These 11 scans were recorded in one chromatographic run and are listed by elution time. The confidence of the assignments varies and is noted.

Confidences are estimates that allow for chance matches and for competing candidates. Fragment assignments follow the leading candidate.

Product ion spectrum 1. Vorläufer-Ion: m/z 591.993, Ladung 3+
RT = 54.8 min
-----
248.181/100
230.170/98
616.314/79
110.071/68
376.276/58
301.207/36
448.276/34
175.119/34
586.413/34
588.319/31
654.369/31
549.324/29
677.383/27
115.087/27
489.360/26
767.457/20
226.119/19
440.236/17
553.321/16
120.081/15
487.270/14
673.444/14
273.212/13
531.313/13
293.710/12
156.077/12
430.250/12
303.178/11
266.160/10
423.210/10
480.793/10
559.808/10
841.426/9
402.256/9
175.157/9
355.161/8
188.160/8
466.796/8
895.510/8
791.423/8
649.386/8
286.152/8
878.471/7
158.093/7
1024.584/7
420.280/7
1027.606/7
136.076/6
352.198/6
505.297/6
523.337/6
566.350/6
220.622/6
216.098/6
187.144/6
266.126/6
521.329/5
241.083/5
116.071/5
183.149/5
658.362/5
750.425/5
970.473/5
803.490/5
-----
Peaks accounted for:
| m/z | ion |
|---|---|
| 175.119 | y1 |
| 303.178 | y2 |
| 440.236 | y3 |
| 220.622 | y3^2 |
| 553.321 | y4 |
| 654.369 | y5 |
| 767.457 | y6 |
| 895.510 | y7 |
| 301.207 | b1 |
| 448.276 | b2 |
| 549.324 | b3 |
| 677.383 | b4 |
| 791.423 | b5 |
| 158.093 | y1-NH3 |
| 286.152 | y2-NH3 |
| 423.210 | y3-NH3 |
| 750.425 | y6-NH3 |
| 531.313 | b3-H2O |
| 273.212 | a1 |
| 420.280 | a2 |
| 521.329 | a3 |
| 649.386 | a4 |
| 352.198 | internal-TLH |
| 110.071 | imm. H |
| 120.081 | imm. F |
| 230.170 | intact tag |
Best candidate: [+229.1629]-AFTQNSQLTLHQR at M+1
Chance of being right: 99%
Bond coverage: 12 of 12
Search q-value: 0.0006

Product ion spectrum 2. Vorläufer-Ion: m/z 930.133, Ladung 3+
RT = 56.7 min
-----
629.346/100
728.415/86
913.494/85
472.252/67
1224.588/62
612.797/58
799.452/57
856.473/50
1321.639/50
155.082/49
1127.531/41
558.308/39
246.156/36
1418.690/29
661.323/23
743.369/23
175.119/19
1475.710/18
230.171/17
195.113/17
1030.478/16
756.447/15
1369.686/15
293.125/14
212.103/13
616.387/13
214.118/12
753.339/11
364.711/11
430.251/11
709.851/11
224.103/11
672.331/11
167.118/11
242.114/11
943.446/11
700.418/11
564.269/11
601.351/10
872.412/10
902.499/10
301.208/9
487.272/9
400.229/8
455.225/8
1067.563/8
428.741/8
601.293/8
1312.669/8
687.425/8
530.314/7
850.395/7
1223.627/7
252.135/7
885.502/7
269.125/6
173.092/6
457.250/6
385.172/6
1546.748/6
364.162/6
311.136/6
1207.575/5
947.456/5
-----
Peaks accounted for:
| m/z | ion |
|---|---|
| 175.119 | y1 |
| 246.156 | y2 |
| 472.252 | y4 |
| 601.293 | y5 |
| 672.331 | y6 |
| 743.369 | y7 |
| 872.412 | y8 |
| 943.446 | y9 |
| 1030.478 | y10 |
| 1127.531 | y11 |
| 564.269 | y11^2 |
| 1224.588 | y12 |
| 612.797 | y12^2 |
| 1321.639 | y13 |
| 661.323 | y13^2 |
| 1418.690 | y14 |
| 709.851 | y14^2 |
| 1475.710 | y15 |
| 1546.748 | y16 |
| 301.208 | b1 |
| 430.251 | b2 |
| 487.272 | b3 |
| 558.308 | b4 |
| 629.346 | b5 |
| 728.415 | b6 |
| 799.452 | b7 |
| 856.473 | b8 |
| 913.494 | b9 |
| 1067.563 | b11 |
| 1312.669 | b14 |
| 1369.686 | b15 |
| 455.225 | y4-NH3 |
| 1223.627 | b13-H2O |
| 530.314 | a4 |
| 601.351 | a5 |
| 700.418 | a6 |
| 885.502 | a9 |
| 155.082 | internal-GP |
| 167.118 | internal-PP-CO |
| 195.113 | internal-PP |
| 212.103 | internal-GGP |
| 224.103 | internal-PGS-H2O |
| 242.114 | internal-PGS |
| 252.135 | internal-GPP |
| 269.125 | internal-GGPG |
| 385.172 | internal-PSAE |
| 230.171 | intact tag |
Best candidate: [+229.1629]-AEGAAVAGGPGSSAGPPPPSAEAAEPEAR at M+1
Chance of being right: 99%
Bond coverage: 25 of 28
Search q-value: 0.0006

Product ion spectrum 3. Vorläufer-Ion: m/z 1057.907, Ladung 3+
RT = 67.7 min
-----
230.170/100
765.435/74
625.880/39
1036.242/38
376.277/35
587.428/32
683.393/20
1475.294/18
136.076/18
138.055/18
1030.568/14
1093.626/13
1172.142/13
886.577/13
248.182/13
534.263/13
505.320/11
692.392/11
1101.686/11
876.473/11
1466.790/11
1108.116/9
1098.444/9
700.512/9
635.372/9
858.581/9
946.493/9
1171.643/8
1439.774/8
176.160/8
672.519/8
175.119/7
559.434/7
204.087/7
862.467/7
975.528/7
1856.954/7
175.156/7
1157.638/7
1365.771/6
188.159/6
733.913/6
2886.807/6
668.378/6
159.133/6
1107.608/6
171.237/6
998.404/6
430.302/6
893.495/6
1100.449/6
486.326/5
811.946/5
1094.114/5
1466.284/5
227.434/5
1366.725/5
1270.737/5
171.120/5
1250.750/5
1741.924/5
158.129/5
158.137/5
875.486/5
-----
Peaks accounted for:
| m/z | ion |
|---|---|
| 376.277 | y1 |
| 505.320 | y2 |
| 668.378 | y3 |
| 765.435 | y4 |
| 893.495 | y5 |
| 1250.750 | y6 |
| 625.880 | y6^2 |
| 1365.771 | y7 |
| 683.393 | y7^2 |
| 811.946 | y10^2 |
| 862.467 | y11^2 |
| 587.428 | b1 |
| 700.512 | b2 |
| 886.577 | b4 |
| 875.486 | y5-H2O |
| 876.473 | y5-NH3 |
| 1741.924 | b12-CH4SO |
| 1856.954 | b13-CH4SO |
| 559.434 | a1 |
| 672.519 | a2 |
| 858.581 | a4 |
| 1036.242 | prec-CH4SO^3 |
| 136.076 | imm. Y |
| 230.170 | intact tag |
Best candidate: [+229.1629]-K[+229.1629]LGEM[+15.9949]WNNTAADDK[+229.1629]QPYEK[+229.1629] at M+1
Chance of being right: 90%
Bond coverage: 12 of 18
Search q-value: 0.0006

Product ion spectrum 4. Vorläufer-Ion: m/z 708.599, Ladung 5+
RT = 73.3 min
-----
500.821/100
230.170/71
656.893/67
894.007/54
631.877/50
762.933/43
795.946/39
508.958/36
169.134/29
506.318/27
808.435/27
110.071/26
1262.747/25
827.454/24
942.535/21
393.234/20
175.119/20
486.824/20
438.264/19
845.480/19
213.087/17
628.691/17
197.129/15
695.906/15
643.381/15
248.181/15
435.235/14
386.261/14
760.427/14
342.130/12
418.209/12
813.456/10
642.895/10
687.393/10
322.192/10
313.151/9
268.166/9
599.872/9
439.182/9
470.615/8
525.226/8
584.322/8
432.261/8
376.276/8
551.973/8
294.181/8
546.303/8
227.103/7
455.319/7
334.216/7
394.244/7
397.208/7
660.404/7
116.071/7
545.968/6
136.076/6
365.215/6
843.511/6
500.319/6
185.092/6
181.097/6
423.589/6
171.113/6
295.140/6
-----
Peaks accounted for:
| m/z | ion |
|---|---|
| 175.119 | y1 |
| 435.235 | y3 |
| 808.435 | y6 |
| 1262.747 | y8 |
| 631.877 | y8^2 |
| 695.906 | y9^2 |
| 760.427 | y10^2 |
| 795.946 | y11^2 |
| 845.480 | y12^2 |
| 894.007 | y13^2 |
| 942.535 | y14^2 |
| 628.691 | y14^3 |
| 393.234 | b1 |
| 506.318 | b2 |
| 643.381 | b3 |
| 322.192 | b3^2 |
| 500.821 | b4^2 |
| 334.216 | b4^3 |
| 599.872 | b6^2 |
| 656.893 | b7^2 |
| 438.264 | b7^3 |
| 470.615 | b8^3 |
| 762.933 | b9^2 |
| 508.958 | b9^3 |
| 827.454 | b10^2 |
| 551.973 | b10^3 |
| 584.322 | b11^3 |
| 418.209 | y3-NH3 |
| 687.393 | y9-NH3^2 |
| 169.134 | internal-PV-CO |
| 171.113 | internal-VA |
| 185.092 | internal-PD-CO |
| 197.129 | internal-PV |
| 213.087 | internal-PD |
| 227.103 | internal-EP |
| 268.166 | internal-PVA |
| 294.181 | internal-PPV |
| 295.140 | internal-PTN-H2O |
| 313.151 | internal-PTN |
| 342.130 | internal-PDE |
| 397.208 | internal-PVAE |
| 439.182 | internal-PDEP |
| 455.319 | internal-K[+229.1629]P |
| 110.071 | imm. H |
| 136.076 | imm. Y |
| 230.170 | intact tag |
Best candidate: [+229.1629]-YIHK[+229.1629]PTNPDEPPVAEQPK[+229.1629]PLYPYR at M+2
Chance of being right: 99%
Bond coverage: 18 of 23
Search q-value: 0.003

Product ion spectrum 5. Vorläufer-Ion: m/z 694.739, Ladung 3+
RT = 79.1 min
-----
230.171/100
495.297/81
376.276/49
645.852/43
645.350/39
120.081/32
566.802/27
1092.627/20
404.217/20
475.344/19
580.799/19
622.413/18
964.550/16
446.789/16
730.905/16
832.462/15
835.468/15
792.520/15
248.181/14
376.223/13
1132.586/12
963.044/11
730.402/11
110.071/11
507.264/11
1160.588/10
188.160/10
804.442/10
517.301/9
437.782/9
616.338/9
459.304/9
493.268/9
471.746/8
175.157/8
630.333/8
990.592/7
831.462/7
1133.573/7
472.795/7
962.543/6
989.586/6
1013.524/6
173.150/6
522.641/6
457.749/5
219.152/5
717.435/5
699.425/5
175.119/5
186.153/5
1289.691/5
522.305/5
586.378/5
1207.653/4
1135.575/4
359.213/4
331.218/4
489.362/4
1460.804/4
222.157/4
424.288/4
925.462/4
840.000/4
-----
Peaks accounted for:
| m/z | ion |
|---|---|
| 376.276 | y1 |
| 475.344 | y2 |
| 622.413 | y3 |
| 792.520 | y5 |
| 1092.627 | y9 |
| 1207.653 | y10 |
| 522.305 | y11^3 |
| 404.217 | b1 |
| 517.301 | b2 |
| 437.782 | b3^2 |
| 989.586 | b4 |
| 495.297 | b4^2 |
| 1289.691 | b8 |
| 645.350 | b8^2 |
| 730.402 | b10^2 |
| 376.223 | a1 |
| 586.378 | internal-LK[+229.1629]D |
| 120.081 | imm. F |
| 230.171 | intact tag |
| 522.641 | y11^3 isotope |
| 645.852 | b8^2 isotope |
| 730.905 | b10^2 isotope |
| 990.592 | b4 isotope |
Best candidate: [+229.1629]-C[+71.0371]LK[+229.1629]DGAGDVAFVK[+229.1629] at M+1
Chance of being right: 90%

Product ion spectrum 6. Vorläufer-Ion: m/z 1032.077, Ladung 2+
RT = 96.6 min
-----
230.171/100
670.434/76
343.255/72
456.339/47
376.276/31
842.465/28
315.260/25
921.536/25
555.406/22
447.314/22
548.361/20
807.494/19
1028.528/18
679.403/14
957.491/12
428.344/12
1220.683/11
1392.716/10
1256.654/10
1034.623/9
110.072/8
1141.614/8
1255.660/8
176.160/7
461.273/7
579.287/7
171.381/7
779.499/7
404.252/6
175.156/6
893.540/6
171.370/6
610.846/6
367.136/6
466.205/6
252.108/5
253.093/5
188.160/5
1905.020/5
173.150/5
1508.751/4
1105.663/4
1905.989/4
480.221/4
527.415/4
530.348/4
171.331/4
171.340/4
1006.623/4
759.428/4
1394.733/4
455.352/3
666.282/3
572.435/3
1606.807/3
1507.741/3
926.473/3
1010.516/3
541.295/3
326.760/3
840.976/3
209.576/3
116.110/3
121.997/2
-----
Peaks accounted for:
| m/z | ion |
|---|---|
| 376.276 | y1 |
| 447.314 | y2 |
| 548.361 | y3 |
| 679.403 | y4 |
| 842.465 | y5 |
| 957.491 | y6 |
| 1028.528 | y7 |
| 1141.614 | y8 |
| 1255.660 | y9 |
| 1392.716 | y10 |
| 1507.741 | y11 |
| 1606.807 | y12 |
| 343.255 | b1 |
| 456.339 | b2 |
| 555.406 | b3 |
| 670.434 | b4 |
| 807.494 | b5 |
| 921.536 | b6 |
| 1034.623 | b7 |
| 1105.663 | b8 |
| 1220.683 | b9 |
| 610.846 | b9^2 |
| 530.348 | y3-H2O |
| 1010.516 | y7-H2O |
| 315.260 | a1 |
| 428.344 | a2 |
| 527.415 | a3 |
| 779.499 | a5 |
| 893.540 | a6 |
| 1006.623 | a7 |
| 252.108 | internal-HN |
| 253.093 | internal-DH |
| 367.136 | internal-DHN |
| 466.205 | internal-VDHN |
| 480.221 | internal-DHNI |
| 110.072 | imm. H |
| 230.171 | intact tag |
| 1256.654 | y9 isotope |
| 1508.751 | y11 isotope |
Best candidate: [+229.1629]-LIVDHNIADYMTAK[+229.1629] at M+1
Chance of being right: 99%
Bond coverage: 13 of 13
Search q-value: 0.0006

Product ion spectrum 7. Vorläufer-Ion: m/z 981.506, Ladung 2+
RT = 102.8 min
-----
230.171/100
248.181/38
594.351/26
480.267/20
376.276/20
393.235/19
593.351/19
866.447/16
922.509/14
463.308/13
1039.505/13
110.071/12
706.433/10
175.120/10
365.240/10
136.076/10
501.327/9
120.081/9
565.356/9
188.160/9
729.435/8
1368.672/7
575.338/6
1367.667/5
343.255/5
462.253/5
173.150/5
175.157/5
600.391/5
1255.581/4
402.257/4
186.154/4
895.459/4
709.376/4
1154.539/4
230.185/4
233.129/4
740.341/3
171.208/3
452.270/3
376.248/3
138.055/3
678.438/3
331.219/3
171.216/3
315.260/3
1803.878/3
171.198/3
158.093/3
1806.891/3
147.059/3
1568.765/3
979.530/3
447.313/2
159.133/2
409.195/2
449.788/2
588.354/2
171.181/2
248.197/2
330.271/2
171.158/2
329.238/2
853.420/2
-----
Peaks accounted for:
| m/z | ion |
|---|---|
| 376.276 | y1 |
| 463.308 | y2 |
| 594.351 | y3 |
| 709.376 | y4 |
| 895.459 | y5 |
| 1039.505 | y7 |
| 1154.539 | y8 |
| 1255.581 | y9 |
| 1368.672 | y10 |
| 393.235 | b1 |
| 480.267 | b2 |
| 593.351 | b3 |
| 706.433 | b4 |
| 922.509 | b6 |
| 979.530 | b7 |
| 1367.667 | b10 |
| 462.253 | b2-H2O |
| 575.338 | b3-H2O |
| 365.240 | a1 |
| 452.270 | a2 |
| 565.356 | a3 |
| 678.438 | a4 |
| 136.076 | imm. Y |
| 230.171 | intact tag |
Best candidate: [+229.1629]-YSLLTDGSWDMSK[+229.1629] at M+1
Chance of being right: 99%
Bond coverage: 12 of 12
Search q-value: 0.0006

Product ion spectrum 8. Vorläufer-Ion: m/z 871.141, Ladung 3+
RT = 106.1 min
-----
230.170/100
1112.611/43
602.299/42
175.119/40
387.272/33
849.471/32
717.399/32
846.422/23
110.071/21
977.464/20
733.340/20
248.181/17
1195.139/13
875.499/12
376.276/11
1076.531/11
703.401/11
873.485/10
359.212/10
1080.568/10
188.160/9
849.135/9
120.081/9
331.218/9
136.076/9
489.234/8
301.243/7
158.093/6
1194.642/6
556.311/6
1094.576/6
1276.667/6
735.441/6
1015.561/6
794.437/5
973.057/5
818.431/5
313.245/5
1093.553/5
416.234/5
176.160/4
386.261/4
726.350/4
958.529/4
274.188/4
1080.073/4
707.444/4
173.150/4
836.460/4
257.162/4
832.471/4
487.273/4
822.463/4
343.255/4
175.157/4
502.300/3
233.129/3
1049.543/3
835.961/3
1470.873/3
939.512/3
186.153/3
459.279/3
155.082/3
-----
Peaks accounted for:
| m/z | ion |
|---|---|
| 175.119 | y1 |
| 274.188 | y2 |
| 387.272 | y3 |
| 502.300 | y4 |
| 875.499 | y7 |
| 359.212 | b1 |
| 416.234 | b2 |
| 487.273 | b3 |
| 602.299 | b4 |
| 733.340 | b5 |
| 846.422 | b6 |
| 977.464 | b7 |
| 1076.531 | b8 |
| 717.399 | b9^2 |
| 794.437 | b11^2 |
| 158.093 | y1-NH3 |
| 257.162 | y2-NH3 |
| 1015.561 | y9-CH4SO |
| 1112.611 | y10-CH4SO |
| 873.485 | y13-H2O^2 |
| 331.218 | a1 |
| 459.279 | a3 |
| 818.431 | a6 |
| 849.135 | prec-CH4SO^3 |
| 155.082 | internal-PG |
| 489.234 | internal-PYLD |
| 136.076 | imm. Y |
| 230.170 | intact tag |
| 849.471 | prec-CH4SO^3 isotope |
Best candidate: [+229.1629]-EGADMLMVK[+229.1629]PGM[+15.9949]PYLDIVR at M+2
Chance of being right: 98%
Bond coverage: 15 of 18
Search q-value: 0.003

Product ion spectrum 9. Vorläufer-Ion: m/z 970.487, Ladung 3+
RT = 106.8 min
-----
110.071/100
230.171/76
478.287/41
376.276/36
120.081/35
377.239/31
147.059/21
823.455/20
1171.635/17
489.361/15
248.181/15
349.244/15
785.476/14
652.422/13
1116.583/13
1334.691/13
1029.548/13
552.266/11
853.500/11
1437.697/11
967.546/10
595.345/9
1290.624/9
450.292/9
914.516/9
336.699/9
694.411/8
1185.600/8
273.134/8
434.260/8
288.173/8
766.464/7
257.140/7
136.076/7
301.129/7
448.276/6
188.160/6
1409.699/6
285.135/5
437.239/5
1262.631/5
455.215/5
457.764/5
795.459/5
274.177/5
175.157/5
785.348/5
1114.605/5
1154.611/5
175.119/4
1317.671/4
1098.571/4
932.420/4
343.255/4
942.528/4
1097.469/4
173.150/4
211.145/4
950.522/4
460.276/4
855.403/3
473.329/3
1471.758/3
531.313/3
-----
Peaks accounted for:
| m/z | ion |
|---|---|
| 376.276 | y1 |
| 489.361 | y2 |
| 652.422 | y3 |
| 766.464 | y4 |
| 853.500 | y5 |
| 967.546 | y6 |
| 1114.605 | y7 |
| 1171.635 | y8 |
| 1334.691 | y9 |
| 1471.758 | y10 |
| 377.239 | b1 |
| 478.287 | b2 |
| 785.476 | b5 |
| 914.516 | b6 |
| 1029.548 | b7 |
| 1116.583 | b8 |
| 1290.624 | b9 |
| 1437.697 | b10 |
| 950.522 | y6-NH3 |
| 1154.611 | y8-NH3 |
| 1317.671 | y9-NH3 |
| 460.276 | b2-H2O |
| 1098.571 | b8-H2O |
| 349.244 | a1 |
| 450.292 | a2 |
| 1262.631 | a9 |
| 1409.699 | a10 |
| 211.145 | internal-PL |
| 257.140 | internal-FH-CO |
| 273.134 | internal-HY-CO |
| 285.135 | internal-FH |
| 301.129 | internal-HY |
| 437.239 | internal-PPLE |
| 455.215 | internal-PLED |
| 552.266 | internal-PPLED |
| 110.071 | imm. H |
| 120.081 | imm. F |
| 136.076 | imm. Y |
| 230.171 | intact tag |
Best candidate: [+229.1629]-FTPPLEDSC[+71.0371]FHYGFNSNYLK[+229.1629] at M+1
Chance of being right: 90%

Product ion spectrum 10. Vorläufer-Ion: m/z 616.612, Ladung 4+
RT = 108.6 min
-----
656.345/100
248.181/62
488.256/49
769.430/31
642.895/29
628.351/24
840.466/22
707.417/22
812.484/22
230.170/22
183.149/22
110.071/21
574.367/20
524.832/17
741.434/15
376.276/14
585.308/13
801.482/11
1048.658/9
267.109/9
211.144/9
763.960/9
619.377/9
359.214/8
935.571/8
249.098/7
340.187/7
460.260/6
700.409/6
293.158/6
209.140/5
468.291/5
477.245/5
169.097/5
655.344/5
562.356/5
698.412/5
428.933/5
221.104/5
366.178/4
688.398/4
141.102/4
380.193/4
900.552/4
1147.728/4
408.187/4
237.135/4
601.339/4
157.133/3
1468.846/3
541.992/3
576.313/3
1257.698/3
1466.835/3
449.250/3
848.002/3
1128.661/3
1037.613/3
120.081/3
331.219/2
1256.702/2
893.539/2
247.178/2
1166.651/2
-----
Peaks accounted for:
| m/z | ion |
|---|---|
| 359.214 | b1 |
| 488.256 | b2 |
| 585.308 | b3 |
| 656.345 | b4 |
| 769.430 | b5 |
| 840.466 | b6 |
| 331.219 | a1 |
| 460.260 | a2 |
| 628.351 | a4 |
| 741.434 | a5 |
| 340.187 | internal-PIE |
| 366.178 | internal-EHV |
| 380.193 | internal-IEH |
| 477.245 | internal-PIEH |
| 576.313 | internal-PIEHV |
| 688.398 | internal-SGWK[+229.1629] |
| 110.071 | imm. H |
| 230.170 | intact tag |
Best candidate: [+229.1629]-EEPAIAPIEHVLSGWK[+229.1629]AR at M+2
Chance of being right: 45%

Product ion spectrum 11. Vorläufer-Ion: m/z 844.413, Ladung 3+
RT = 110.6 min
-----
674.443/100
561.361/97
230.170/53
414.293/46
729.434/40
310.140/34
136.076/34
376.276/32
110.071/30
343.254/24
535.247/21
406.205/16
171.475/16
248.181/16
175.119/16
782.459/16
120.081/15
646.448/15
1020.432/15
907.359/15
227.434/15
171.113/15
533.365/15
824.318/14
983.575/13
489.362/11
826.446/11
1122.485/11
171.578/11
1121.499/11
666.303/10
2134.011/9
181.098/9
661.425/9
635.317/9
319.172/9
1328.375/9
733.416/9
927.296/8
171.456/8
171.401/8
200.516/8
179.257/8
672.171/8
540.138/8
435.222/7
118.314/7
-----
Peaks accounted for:
| m/z | ion |
|---|---|
| 175.119 | y1 |
| 319.172 | y3 |
| 406.205 | y4 |
| 535.247 | y5 |
| 824.318 | y7 |
| 343.254 | b1 |
| 414.293 | b2 |
| 561.361 | b3 |
| 674.443 | b4 |
| 983.575 | b7 |
| 907.359 | y8-CH4SO |
| 533.365 | a3 |
| 646.448 | a4 |
| 310.140 | internal-PPD |
| 120.081 | imm. F |
| 136.076 | imm. Y |
| 230.170 | intact tag |
Best candidate: [+229.1629]-LAFLPPDPTYTLM[+15.9949]C[+71.0371]DESGSR at M+2
Chance of being right: 90%

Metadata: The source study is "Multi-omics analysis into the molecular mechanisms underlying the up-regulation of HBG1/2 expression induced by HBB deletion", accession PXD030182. Sample: Homo sapiens. Experimental condition: strain: HUDEP2; material: cells; mixed conditions: wild type and HBB knockout. Proteins were digested with trypsin. Recorded with HCD fragmentation (instrument: LTQ Orbitrap).